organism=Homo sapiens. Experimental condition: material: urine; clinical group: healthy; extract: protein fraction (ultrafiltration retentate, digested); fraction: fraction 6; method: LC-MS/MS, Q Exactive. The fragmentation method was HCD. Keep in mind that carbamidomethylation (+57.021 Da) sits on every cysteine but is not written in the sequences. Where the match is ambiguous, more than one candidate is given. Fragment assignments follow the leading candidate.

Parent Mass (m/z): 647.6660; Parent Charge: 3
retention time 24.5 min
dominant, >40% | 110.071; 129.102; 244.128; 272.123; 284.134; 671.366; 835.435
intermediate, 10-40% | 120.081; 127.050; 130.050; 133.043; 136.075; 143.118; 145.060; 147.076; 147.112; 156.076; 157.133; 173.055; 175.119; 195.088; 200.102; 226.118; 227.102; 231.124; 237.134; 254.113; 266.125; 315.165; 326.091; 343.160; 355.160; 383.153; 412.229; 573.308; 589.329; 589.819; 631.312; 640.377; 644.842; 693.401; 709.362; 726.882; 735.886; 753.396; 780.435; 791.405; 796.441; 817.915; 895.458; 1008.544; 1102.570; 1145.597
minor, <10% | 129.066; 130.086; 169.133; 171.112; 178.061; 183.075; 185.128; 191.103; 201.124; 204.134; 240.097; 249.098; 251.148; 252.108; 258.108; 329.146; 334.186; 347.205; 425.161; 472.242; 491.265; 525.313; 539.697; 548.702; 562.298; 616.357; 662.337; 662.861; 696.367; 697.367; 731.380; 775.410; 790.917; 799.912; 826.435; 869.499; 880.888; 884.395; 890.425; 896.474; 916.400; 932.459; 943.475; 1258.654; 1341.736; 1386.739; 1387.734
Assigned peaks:
* 147.076 = y1 +Q
* 284.134 = y2 +H
* 412.229 = y3 +K
* 525.313 = y4 +I
* 693.401 = y6 +PA
* 347.205 = y6++
* 780.435 = y7 +S
* 895.458 = y8 +D
* 1008.544 = y9 +L
* 1145.597 = y10 +H
* 573.308 = y10++
* 671.366 = y12++ +PV
* 735.886 = y13++ +E
* 799.912 = y14++ +Q
* 835.435 = y15++ +A
* 173.055 = b2 +N[+0.9840]G
* 272.123 = b3 +V
* 343.160 = b4 +A
* 129.066 = y1-H2O
* 130.050 = y1-NH3
* 266.125 = y2-H2O
* 726.882 = y13-H2O++
* 790.917 = y14-H2O++
* 791.405 = y14-NH3++
* 826.435 = y15-H2O++
* 254.113 = b3-H2O
* 145.060 = a2
* 244.128 = a3
* 315.165 = a4
* 143.118 = int VA-CO
* 157.133 = int AI-CO
* 171.112 = int VA
* 185.128 = int AI
* 200.102 = int AQ
* 227.102 = int EP
* 237.134 = int VH
* 240.097 = int QE-H2O
* 251.148 = int HL
* 258.108 = int QE
* 329.146 = int AQE
* 334.186 = int PVH
* 355.160 = int QEP
* 562.298 = int PVHLD
* 110.071 = imm. H
Leading candidate: N[+0.9840]GVAQEPVHLDSPAIKHQ
Match probability: 0.99
Other candidates: nothing close
Modified residues: deamidation on N1
Mass error: +0.5 ppm
Matched intensity: 59%
Protein: Alpha-1B-glycoprotein (A1BG, P04217)
Neutral mass: 1939.976 Da